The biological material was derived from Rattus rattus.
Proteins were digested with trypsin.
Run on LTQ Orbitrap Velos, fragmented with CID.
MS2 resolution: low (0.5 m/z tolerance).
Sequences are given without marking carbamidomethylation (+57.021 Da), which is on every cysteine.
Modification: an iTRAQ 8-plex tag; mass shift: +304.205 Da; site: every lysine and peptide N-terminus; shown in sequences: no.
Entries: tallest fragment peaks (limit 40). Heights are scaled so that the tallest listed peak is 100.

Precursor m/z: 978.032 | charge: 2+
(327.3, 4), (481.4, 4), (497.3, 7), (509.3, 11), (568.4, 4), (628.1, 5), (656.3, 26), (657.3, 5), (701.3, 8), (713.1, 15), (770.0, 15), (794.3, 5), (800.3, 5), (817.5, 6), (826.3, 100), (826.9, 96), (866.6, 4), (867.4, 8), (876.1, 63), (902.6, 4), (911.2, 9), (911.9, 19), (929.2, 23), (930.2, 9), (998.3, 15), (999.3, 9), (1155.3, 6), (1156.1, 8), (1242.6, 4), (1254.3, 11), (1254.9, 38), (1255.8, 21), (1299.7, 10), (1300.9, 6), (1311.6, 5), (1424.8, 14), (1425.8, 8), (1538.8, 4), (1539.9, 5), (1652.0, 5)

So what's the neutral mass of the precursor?
1954.049 Da. Working: subtract the proton mass 1.00728 from the m/z, then multiply by 2.

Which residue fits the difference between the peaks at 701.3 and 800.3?
Observed 99.0, residue mass 99.1, matched to valine (V).

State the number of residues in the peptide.
16 residues long.

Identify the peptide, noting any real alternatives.
GFFGPFPTVGLNLVAD
Confidence in the match: 99%
Competing matches: none found

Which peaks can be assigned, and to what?
481.4 -> a2, 509.3 -> b2, 656.3 -> b3, 657.3 -> b3 iso1, 701.3 -> y7, 713.1 -> b4, 800.3 -> y8, 998.3 -> y10, 999.3 -> y10 iso1, 1155.3 -> b8, 1242.6 -> y12, 1254.9 -> b9, 1255.8 -> b9 iso1, 1299.7 -> y13, 1300.9 -> y13 iso1, 1311.6 -> b10, 1424.8 -> b11, 1425.8 -> b11 iso1, 1538.8 -> b12, 1652.0 -> b13

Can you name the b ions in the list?
b2, b3, b4, b8, b9, b10, b11, b12 and b13.

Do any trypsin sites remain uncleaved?
Zero.